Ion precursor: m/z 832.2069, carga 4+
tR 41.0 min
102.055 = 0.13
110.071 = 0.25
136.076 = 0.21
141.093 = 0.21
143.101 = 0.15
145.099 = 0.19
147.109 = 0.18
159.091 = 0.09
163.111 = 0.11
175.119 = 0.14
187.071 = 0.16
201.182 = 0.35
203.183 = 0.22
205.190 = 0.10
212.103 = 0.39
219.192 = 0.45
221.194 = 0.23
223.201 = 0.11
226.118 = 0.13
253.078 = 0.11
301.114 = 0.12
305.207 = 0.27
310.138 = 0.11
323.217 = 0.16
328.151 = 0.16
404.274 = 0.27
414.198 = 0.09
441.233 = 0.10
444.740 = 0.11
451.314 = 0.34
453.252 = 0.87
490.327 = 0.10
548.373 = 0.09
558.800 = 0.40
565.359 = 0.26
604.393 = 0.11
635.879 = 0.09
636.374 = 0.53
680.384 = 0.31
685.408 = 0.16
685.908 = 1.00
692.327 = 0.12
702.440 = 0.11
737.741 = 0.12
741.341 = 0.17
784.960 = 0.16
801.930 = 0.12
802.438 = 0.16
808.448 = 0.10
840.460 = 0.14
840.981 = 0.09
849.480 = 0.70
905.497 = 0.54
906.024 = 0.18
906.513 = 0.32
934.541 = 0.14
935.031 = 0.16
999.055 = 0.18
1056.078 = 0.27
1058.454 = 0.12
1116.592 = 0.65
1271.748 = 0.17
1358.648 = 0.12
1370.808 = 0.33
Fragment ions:
ion	m/z
y_1 +K(itraq8)	451.314
y_2 +N	565.359
y_3 +D	680.384
y_4 +Q	808.448
y_5 +P	905.497
y_5^2	453.252
y_7 +PN	1116.592
y_7^2	558.800
b_3^2 +(itraq8)-K(itraq8)LE	490.327
b_5 +YE	1271.748
b_5^2	636.374
b_6 +V	1370.808
b_6^2	685.908
b_8^2 +PT	784.960
b_9^2 +E	849.480
b_10^2 +L	906.024
b_11^2 +G	934.541
b_12^2 +E	999.055
b_13^2 +N	1056.078
y_5-NH3^2	444.740
internal-GE	187.071
internal-PN	212.103
internal-PQ	226.118
internal-GEN	301.114
internal-PTE-H2O	310.138
internal-PTE	328.151
internal-LGEN	414.198
internal-PTEL	441.233
immonium E	102.055
immonium Y	136.076
Putative peptide: (itraq8)-K(itraq8)LEYEVPTELGENVPNPQDNK(itraq8)
Assignment confidence: almost certain
Elemental formula: C126[13C]21H237N36[15N]3O47
Matched intensity: 61%
Source protein: Putative transport and Golgi organization protein 1 (C7M84_009288, A0A3R7QMM2)
Organism: Penaeus vannamei
Observed mass: 3324.798 Da

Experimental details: The sample was obtained from Penaeus vannamei. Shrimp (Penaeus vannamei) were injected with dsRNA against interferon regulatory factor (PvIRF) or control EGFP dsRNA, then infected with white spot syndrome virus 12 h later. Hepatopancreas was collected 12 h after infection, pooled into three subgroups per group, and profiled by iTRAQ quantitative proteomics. Recorded for this sample: material: hepatopancreas; treatment: white spot syndrome virus infection; time: 12 h post infection. Proteins were cut into peptides with trypsin. The data come from Q Exactive HF.